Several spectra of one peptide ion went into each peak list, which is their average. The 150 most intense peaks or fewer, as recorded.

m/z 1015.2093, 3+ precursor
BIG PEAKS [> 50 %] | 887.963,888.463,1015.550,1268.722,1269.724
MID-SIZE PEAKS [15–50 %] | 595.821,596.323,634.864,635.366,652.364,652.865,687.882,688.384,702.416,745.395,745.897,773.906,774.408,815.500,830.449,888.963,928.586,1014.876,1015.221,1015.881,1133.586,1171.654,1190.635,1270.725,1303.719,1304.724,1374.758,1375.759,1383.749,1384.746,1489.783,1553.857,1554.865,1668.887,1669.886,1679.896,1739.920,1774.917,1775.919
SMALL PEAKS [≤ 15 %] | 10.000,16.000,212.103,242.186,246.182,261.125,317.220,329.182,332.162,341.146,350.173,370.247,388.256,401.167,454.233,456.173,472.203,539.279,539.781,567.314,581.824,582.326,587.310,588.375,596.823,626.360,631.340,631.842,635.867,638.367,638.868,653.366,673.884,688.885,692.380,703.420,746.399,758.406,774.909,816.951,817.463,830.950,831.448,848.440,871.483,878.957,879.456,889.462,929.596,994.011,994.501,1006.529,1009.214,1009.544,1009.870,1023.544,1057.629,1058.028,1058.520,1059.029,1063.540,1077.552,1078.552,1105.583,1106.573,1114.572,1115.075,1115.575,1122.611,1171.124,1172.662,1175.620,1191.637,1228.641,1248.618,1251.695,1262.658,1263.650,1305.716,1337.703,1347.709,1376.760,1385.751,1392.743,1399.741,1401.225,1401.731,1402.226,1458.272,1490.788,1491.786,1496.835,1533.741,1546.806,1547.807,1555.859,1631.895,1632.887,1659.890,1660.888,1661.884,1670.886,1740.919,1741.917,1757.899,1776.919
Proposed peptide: KLQQYREMLIADGIDPN[Deamidated]ELLNSLAAVK - secure
Elemental formula: C134H223N35O43S
Calculated monoisotopic mass: 3042.6060 Da
Explained intensity: 59%
Bond coverage: 20 of 26
Protein match: DNA-binding protein H-NS (hns, P0ACF8)
Protein positions: 57-83
Fragment annotation:
- 242.186: b2
- 246.182: y2
- 317.220: y3
- 370.247: b3
- 388.256: y4
- 401.167: int(DGID)
- 539.279: b8²⁺
- 539.781: b8²⁺+i
- 587.310: b9-NH3²⁺
- 588.375: y6
- 595.821: b9²⁺
- 596.323: b9²⁺+i
- 596.823: b9²⁺+2i
- 652.364: b10²⁺
- 652.865: b10²⁺+i
- 653.366: b10²⁺+2i
- 687.882: b11²⁺
- 688.384: b11²⁺+i
- 688.885: b11²⁺+2i
- 702.416: y7
- 703.420: y7+i
- 745.395: b12²⁺
- 745.897: b12²⁺+i
- 746.399: b12²⁺+2i
- 773.906: b13²⁺
- 774.408: b13²⁺+i
- 774.909: b13²⁺+2i
- 815.500: y8
- 817.463: b6
- 830.449: b14²⁺
- 830.950: b14²⁺+i
- 831.448: b14²⁺+2i
- 878.957: b15-H2O²⁺
- 879.456: b15-NH3²⁺
- 887.963: b15²⁺
- 888.463: b15²⁺+i
- 888.963: b15²⁺+2i
- 889.462: b15²⁺+3i
- 928.586: y9
- 929.596: y9+i
- 994.011: b17²⁺
- 994.501: b17²⁺+i
- 1009.214: p-H2O³⁺
- 1009.544: p-H2O³⁺+i
- 1009.870: p-H2O³⁺+2i
- 1015.221: p³⁺
- 1015.550: p³⁺+i
- 1015.881: p³⁺+2i
- 1057.629: y10
- 1077.552: b8
- 1078.552: b8+i
- 1190.635: b9
- 1191.637: b9+i
- 1228.641: b21²⁺
- 1251.695: y12-H2O
- 1303.719: b10
- 1304.724: b10+i
- 1305.716: b10+2i
- 1337.703: y24²⁺
- 1374.758: b11
- 1375.759: b11+i
- 1376.760: b11+2i
- 1401.731: y25²⁺
- 1402.226: y25²⁺+i
- 1458.272: y26²⁺
- 1489.783: b12
- 1490.788: b12+i
- 1491.786: b12+2i
- 1546.806: b13
- 1547.807: b13+i
- 1631.895: a14
- 1632.887: a14+i
- 1659.890: b14
- 1660.888: b14+i
- 1661.884: b14+2i
- 1757.899: b15-NH3
- 1774.917: b15
- 1775.919: b15+i
- 1776.919: b15+2i

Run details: The material is from Escherichia coli. Fragmentation was carried out by HCD.